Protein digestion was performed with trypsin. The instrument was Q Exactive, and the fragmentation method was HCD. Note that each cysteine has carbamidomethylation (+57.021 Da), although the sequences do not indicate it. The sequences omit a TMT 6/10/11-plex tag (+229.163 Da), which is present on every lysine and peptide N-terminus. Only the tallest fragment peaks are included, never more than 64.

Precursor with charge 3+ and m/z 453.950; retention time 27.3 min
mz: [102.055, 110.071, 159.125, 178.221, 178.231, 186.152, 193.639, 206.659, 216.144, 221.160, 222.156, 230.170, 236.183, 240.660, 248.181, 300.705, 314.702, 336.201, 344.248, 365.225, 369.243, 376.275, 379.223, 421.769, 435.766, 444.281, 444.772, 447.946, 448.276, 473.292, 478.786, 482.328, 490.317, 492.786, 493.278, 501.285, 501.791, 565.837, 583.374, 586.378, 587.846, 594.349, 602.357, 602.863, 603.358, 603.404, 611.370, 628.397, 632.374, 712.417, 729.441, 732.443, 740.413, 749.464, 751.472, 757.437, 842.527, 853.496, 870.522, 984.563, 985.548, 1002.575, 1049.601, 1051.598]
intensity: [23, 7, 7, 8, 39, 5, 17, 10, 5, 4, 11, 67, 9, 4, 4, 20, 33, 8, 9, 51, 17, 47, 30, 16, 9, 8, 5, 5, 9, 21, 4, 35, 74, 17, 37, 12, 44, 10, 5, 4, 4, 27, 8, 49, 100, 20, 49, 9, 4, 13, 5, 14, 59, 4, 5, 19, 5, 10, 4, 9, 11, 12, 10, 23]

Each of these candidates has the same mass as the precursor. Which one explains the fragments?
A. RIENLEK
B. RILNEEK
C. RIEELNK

Chosen: C (RIEELNK). Matched b and y ion counts: 7 for A, 4 for B and 13 for C.

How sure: 0.98
Fragment assignments:
ion	m/z
imm. E	102.055
b1(2+)	193.639
cleaved tag	230.170
b3(2+)	314.702
y1	376.275
b4(2+)	379.223
b5(2+)	435.766
parent-H2O(3+)	447.946
parent-NH3(3+)	448.276
y2-NH3	473.292
y6-H2O(2+)	478.786
b2-NH3	482.328
y2	490.317
b6(2+)	492.786
y3-NH3	586.378
y3	603.404
b3-NH3	611.370
b3	628.397
a4	729.441
y4	732.443
b4-NH3	740.413
b4	757.437
a5	842.527
b5-NH3	853.496
b5	870.522
b6	984.563